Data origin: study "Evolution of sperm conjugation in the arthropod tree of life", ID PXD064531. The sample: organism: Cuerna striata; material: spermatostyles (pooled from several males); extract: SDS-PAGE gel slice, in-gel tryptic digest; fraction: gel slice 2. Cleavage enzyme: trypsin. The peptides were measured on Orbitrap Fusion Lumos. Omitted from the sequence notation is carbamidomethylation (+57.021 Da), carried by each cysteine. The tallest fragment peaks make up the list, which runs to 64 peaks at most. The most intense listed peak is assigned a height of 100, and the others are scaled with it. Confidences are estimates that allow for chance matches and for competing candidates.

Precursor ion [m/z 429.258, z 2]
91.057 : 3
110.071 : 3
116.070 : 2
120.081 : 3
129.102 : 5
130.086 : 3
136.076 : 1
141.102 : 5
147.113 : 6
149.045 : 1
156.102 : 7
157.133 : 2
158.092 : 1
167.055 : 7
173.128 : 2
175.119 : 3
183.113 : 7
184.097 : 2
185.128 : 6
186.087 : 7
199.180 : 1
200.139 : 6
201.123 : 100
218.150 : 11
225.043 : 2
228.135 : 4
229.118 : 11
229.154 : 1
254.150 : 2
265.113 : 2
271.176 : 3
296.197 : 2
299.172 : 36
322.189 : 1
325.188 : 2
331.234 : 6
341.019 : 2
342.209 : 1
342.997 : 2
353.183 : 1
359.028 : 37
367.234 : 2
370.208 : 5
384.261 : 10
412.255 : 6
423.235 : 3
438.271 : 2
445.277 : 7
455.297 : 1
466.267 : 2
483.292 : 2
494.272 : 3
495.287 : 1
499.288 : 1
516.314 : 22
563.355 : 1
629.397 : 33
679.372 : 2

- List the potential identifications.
  DILANIAK
Reliability: near certain, 99%

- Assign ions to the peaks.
  201.123 (a2), 299.172 (internal-LAN), 629.397 (y6), 516.314 (y5), 218.150 (y2), 229.118 (b2), 445.277 (y4), 186.087 (internal-AN), 412.255 (internal-ILAN), 200.139 (y2-H2O), 147.113 (y1), 331.234 (y3), 185.128 (internal-LA), 370.208 (internal-ANIA), 129.102 (y1-H2O), 228.135 (internal-NI), 130.086 (y1-NH3), 157.133 (internal-LA-CO), 499.288 (y5-NH3), 158.092 (internal-AN-CO)

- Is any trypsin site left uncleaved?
  Zero.